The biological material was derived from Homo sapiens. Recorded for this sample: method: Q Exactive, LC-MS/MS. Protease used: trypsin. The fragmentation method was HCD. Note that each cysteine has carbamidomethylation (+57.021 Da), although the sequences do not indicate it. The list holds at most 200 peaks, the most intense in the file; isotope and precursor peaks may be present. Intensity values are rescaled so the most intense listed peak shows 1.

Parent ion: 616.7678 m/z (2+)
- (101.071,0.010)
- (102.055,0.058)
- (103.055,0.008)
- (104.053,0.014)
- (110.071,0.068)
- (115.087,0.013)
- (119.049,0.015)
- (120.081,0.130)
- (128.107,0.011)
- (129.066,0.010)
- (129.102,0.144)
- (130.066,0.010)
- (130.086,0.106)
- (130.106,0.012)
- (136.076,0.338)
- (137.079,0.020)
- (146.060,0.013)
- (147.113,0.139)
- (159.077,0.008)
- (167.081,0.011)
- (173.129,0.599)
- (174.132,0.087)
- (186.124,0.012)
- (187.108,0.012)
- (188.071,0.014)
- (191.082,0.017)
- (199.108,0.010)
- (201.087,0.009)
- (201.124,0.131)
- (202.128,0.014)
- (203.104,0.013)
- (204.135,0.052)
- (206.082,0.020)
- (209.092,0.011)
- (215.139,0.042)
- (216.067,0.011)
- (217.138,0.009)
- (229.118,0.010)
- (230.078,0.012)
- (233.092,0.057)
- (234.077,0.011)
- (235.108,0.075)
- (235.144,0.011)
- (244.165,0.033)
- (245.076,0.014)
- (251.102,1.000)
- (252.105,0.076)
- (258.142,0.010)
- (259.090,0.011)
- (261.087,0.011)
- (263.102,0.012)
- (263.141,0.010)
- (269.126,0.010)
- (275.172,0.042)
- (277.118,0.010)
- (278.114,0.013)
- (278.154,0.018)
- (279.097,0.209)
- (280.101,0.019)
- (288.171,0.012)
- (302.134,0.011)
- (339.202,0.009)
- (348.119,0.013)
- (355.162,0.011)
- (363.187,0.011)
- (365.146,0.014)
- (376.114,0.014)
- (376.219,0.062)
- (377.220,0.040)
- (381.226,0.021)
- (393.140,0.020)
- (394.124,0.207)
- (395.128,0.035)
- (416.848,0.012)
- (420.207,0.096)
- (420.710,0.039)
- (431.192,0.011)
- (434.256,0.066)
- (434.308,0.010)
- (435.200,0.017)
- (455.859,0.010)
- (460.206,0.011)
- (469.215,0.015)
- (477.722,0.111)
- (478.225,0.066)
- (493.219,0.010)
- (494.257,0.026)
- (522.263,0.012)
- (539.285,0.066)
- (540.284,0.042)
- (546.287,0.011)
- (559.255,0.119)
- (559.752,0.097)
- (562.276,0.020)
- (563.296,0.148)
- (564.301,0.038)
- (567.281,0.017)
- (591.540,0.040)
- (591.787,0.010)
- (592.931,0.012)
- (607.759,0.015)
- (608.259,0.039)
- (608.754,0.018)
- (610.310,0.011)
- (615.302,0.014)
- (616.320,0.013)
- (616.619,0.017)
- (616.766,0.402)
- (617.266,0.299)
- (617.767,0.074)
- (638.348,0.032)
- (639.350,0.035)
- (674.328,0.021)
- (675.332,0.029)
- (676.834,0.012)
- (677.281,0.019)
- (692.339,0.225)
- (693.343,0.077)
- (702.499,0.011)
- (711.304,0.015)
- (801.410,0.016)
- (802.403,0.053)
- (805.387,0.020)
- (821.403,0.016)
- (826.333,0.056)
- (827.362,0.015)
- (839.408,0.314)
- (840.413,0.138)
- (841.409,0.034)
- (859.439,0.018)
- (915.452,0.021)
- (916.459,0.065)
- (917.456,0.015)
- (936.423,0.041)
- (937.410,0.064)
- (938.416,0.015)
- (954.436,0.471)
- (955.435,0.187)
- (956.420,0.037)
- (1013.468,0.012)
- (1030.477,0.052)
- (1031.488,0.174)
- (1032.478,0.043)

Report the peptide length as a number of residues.
9 amino acid residues.

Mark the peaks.
147.113 -> y1, 278.154 -> y2, 434.256 -> y3, 563.296 -> y4, 692.339 -> y5, 839.408 -> y6, 420.207 -> y6++, 954.436 -> y7, 477.722 -> y7++, 559.255 -> y8++, 279.097 -> b2, 394.124 -> b3, 129.102 -> y1-H2O, 130.086 -> y1-NH3, 674.328 -> y5-H2O, 821.403 -> y6-H2O, 936.423 -> y7-H2O, 937.410 -> y7-NH3, 261.087 -> b2-H2O, 376.114 -> b3-H2O, 251.102 -> a2, 607.759 -> precursor-H2O++, 608.259 -> precursor-NH3++, 616.766 -> precursor++, 235.108 -> int. DF-CO, 259.090 -> int. EE, 263.102 -> int. DF, 277.118 -> int. FE, 102.055 -> immonium E, 104.053 -> immonium M, 120.081 -> immonium F, 136.076 -> immonium Y, 130.106 -> y1-H2O iso1, 137.079 -> immonium Y iso1, 252.105 -> a2 iso1, 280.101 -> b2 iso1, 395.128 -> b3 iso1, 420.710 -> y6++ iso1, 478.225 -> y7++ iso1, 559.752 -> y8++ iso1, 564.301 -> y4 iso1, 617.266 -> precursor++ iso1, 617.767 -> precursor++ iso2, 693.343 -> y5 iso1, 840.413 -> y6 iso1, 841.409 -> y6 iso2, 938.416 -> y7-NH3 iso1, 955.435 -> y7 iso1

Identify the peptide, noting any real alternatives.
1. DYDFEERMK (prob. 0.99)
Probably co-isolated: SLDGGYVYTAGK (2+), giving 201.124 -> b2, 204.135 -> y2, 275.172 -> y3, 376.219 -> y4, 539.285 -> y5, 638.348 -> y6, 801.410 -> y7, 915.452 -> y9, 1030.477 -> y10